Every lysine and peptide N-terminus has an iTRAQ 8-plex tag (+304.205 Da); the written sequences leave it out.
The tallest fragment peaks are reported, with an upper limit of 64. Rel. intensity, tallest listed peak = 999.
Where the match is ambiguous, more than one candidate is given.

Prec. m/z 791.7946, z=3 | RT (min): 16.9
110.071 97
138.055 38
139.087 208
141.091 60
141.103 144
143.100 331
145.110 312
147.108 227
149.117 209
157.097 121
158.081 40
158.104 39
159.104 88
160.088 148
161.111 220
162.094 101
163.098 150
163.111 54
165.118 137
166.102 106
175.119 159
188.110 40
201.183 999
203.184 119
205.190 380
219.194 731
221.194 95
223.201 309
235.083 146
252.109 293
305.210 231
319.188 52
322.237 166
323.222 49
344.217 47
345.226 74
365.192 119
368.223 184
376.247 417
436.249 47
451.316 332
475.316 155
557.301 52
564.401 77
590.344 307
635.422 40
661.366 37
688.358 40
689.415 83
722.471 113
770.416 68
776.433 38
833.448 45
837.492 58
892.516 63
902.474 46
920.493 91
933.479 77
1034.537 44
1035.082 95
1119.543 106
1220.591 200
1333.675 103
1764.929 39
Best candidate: AVDVSGSPSKDSAIK [99%]
Chemical formula: C82[13C]21H177N26[15N]3O33; Error: -2.5 ppm; Matched intensity: 21%; Cleavages seen: 10 of 14; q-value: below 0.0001; Observed mass: 2372.362 Da
Explained peaks:
110.071 97 unassigned
138.055 38 unassigned
139.087 208 unassigned
141.091 60 unassigned
141.103 144 unassigned
143.100 331 unassigned
145.110 312 unassigned
147.108 227 unassigned
149.117 209 unassigned
157.097 121 unassigned
158.081 40 unassigned
158.104 39 unassigned
159.104 88 unassigned
160.088 148 unassigned
161.111 220 unassigned
162.094 101 unassigned
163.098 150 unassigned
163.111 54 unassigned
165.118 137 unassigned
166.102 106 unassigned
175.119 159 unassigned
188.110 40 unassigned
201.183 999 unassigned
203.184 119 unassigned
205.190 380 unassigned
219.194 731 unassigned
221.194 95 unassigned
223.201 309 unassigned
235.083 146 unassigned
252.109 293 unassigned
305.210 231 intact tag
319.188 52 unassigned
322.237 166 unassigned
323.222 49 unassigned
344.217 47 unassigned
345.226 74 unassigned
365.192 119 unassigned
368.223 184 unassigned
376.247 417 b1
436.249 47 unassigned
451.316 332 y1
475.316 155 b2
557.301 52 unassigned
564.401 77 y2
590.344 307 b3
635.422 40 unassigned
661.366 37 unassigned
688.358 40 unassigned
689.415 83 b4
722.471 113 y4
770.416 68 unassigned
776.433 38 b5
833.448 45 unassigned
837.492 58 y5
892.516 63 y12++
902.474 46 b7-H2O
920.493 91 b7
933.479 77 unassigned
1034.537 44 unassigned
1035.082 95 unassigned
1119.543 106 unassigned
1220.591 200 unassigned
1333.675 103 unassigned
1764.929 39 unassigned

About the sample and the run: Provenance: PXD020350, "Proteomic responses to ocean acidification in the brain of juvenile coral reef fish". Source species: Acanthochromis polyacanthus. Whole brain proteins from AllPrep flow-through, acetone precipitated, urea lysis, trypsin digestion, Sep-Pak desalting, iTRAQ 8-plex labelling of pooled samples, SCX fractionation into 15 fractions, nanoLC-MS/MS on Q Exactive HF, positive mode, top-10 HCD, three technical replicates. Sample conditions: material: whole brain; time: juvenile, 5 weeks old; extract: protein, tryptic peptides, SCX fractionated; mixed channels: control and elevated CO2 (short-term, long-term, inter-generational) for sensitive and tolerant parental phenotypes. Digestion: trypsin. Measurements were performed with Q Exactive HF as the instrument.